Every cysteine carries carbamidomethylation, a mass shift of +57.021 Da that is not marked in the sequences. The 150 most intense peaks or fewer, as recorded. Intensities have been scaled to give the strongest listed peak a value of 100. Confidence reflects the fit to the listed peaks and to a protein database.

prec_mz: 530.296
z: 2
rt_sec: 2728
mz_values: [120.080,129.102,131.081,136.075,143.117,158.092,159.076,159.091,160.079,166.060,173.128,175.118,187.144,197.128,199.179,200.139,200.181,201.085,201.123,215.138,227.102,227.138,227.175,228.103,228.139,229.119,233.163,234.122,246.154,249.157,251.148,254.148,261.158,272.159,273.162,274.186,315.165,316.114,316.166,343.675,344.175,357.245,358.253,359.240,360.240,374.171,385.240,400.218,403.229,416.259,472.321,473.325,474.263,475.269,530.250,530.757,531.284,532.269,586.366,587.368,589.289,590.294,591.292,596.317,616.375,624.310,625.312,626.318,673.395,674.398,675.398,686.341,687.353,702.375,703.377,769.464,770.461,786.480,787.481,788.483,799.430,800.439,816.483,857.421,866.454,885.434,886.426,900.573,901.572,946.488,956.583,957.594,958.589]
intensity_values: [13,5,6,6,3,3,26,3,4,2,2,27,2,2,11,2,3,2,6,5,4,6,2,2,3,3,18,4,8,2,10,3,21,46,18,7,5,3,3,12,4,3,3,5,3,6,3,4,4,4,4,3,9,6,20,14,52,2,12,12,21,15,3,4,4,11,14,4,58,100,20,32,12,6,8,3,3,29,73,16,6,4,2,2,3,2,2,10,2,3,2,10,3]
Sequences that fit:
* LFLPGELDR 0.99
PTMs: none
Bonds covered: 7 of 8
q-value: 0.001
Protein match: Putative ribosomal protein S6 kinase alpha-2 (rskn-2, Q18846)
Residues: 169-177
Protein's organism: Caenorhabditis elegans
Neutral mass: 1058.577 Da
Labelled peaks:
immonium F	120.080
y1-17	158.092
y1	175.118
a2	233.163
b2	261.158
y6^2+	343.675
y6^2+ isotope	344.175
y7^2+	400.218
y3	403.229
y4	532.269
y5	589.289
y5 isotope	590.294
y5 2nd isotope	591.292
y6	686.341
y7	799.430
y7 isotope	800.439
y8	946.488

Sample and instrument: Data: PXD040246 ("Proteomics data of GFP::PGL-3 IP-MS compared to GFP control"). Organism(s): Caenorhabditis elegans. Conditions of this sample: material: embryos; treatment: heat stress (26 °C); extract: GFP-Trap immunoprecipitation. Digested with trypsin. Acquisition: HCD on Orbitrap Exploris 480.